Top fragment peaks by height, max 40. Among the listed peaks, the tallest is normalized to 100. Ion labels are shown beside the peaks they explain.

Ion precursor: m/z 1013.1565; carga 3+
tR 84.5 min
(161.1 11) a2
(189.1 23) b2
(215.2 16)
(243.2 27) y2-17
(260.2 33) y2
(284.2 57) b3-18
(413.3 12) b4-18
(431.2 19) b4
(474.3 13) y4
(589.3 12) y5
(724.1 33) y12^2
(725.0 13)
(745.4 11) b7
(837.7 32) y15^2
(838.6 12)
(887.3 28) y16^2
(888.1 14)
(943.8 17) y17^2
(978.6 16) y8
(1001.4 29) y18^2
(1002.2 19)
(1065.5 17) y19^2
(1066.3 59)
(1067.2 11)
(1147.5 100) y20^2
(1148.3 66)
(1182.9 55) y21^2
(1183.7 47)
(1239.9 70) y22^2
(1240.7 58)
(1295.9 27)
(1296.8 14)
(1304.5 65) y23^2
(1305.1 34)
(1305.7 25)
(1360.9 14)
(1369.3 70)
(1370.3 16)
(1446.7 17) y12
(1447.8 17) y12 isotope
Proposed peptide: STLEENAYEDIVGGLPKENPYEDVDLK [0.99]
PTMs: none
Molecular formula: C133H205N31O50
Matched intensity: 58%
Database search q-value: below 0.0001
Residues whose order the peaks leave open: S1-T2, L3-E4, G13-L15, P16-N19, P20-E22, V24-D25, L26-K27

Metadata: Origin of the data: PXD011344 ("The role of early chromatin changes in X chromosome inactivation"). Derived from Mus musculus. Experimental condition: strain: TX1072 female embryonic stem cell line or derived clone; material: embryonic stem cell nuclear extract; extract: anti-FLAG immunoprecipitation, on-bead digest. Proteins were cut into peptides with trypsin. Acquisition details: instrument Orbitrap Fusion, fragmentation HCD. Low-resolution MS/MS; allow 0.5 m/z on fragment masses.